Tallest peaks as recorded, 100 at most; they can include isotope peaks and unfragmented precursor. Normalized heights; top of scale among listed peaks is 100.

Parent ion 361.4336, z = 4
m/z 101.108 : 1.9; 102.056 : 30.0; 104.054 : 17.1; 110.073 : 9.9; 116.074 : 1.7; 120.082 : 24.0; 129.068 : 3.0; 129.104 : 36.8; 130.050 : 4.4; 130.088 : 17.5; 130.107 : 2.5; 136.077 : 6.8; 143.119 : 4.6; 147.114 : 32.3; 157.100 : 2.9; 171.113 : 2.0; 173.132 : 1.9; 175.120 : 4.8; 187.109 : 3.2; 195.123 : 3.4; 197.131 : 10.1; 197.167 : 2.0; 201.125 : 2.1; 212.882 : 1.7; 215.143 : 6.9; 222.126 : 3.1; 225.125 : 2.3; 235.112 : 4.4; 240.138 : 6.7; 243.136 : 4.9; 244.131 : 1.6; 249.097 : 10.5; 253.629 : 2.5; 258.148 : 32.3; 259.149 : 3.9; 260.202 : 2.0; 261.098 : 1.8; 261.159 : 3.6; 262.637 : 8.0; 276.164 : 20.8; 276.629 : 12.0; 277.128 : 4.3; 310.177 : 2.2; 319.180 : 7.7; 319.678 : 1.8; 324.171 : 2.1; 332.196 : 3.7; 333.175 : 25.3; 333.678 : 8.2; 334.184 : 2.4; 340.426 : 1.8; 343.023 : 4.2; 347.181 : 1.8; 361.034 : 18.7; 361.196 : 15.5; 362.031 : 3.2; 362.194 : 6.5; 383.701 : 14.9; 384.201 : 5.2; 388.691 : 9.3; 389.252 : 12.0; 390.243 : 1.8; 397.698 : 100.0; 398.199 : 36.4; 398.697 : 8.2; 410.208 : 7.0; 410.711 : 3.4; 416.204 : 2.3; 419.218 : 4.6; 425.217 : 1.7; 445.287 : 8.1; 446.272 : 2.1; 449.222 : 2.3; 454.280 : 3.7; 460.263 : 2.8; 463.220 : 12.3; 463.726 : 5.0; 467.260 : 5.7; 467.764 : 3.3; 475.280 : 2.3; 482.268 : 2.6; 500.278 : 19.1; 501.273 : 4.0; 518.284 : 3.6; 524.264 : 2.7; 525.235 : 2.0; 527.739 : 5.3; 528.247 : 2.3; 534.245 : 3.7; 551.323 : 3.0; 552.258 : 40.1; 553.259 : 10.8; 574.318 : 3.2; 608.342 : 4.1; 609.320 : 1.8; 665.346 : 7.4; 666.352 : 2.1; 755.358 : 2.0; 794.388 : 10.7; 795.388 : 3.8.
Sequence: EREHLEMELEK
Reliability: 0.99
Mods: none
Elemental formula: C60H99N17O22S
Mass error: +12.6 ppm
Source protein: Kinectin (KTN1, Q86UP2)
Location: 1205-1215
Species: Homo sapiens
Precursor neutral mass: 1441.705 Da
Interpreted peaks: imm(K) = 101.108, a1 = 102.056, imm(M) = 104.054, imm(H) = 110.073, y1-H2O = 129.104, y1-NH3 = 130.088, y1-H2O M+1 = 130.107, y1 = 147.114, y3++ = 195.123, internal LE-CO = 215.143, internal LE-H2O = 225.125, internal LE = 243.136, y2-H2O = 258.148, y2-H2O M+1 = 259.149, b4++ = 276.629, b4++ M+1 = 277.128, b5-H2O++ = 324.171, b5++ = 333.175, b5++ M+1 = 333.678, b6-H2O++ = 388.691, b6++ = 397.698, b6++ M+1 = 398.199, b6++ M+2 = 398.697, b7++ = 463.220, b7++ M+1 = 463.726, y4-H2O = 500.278, y4 = 518.284, a4 = 524.264, b8++ = 527.739, b4-H2O = 534.245, b4 = 552.258, b4 M+1 = 553.259, b5 = 665.346, b5 M+1 = 666.352, b6 = 794.388, b6 M+1 = 795.388

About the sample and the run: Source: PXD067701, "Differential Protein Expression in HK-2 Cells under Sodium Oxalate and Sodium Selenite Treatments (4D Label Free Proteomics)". Material from Homo sapiens was analysed. Recorded for this sample: strain: HK-2; material: cells. Proteolysis was carried out with trypsin. How were the spectra acquired? On Q Exactive, using HCD.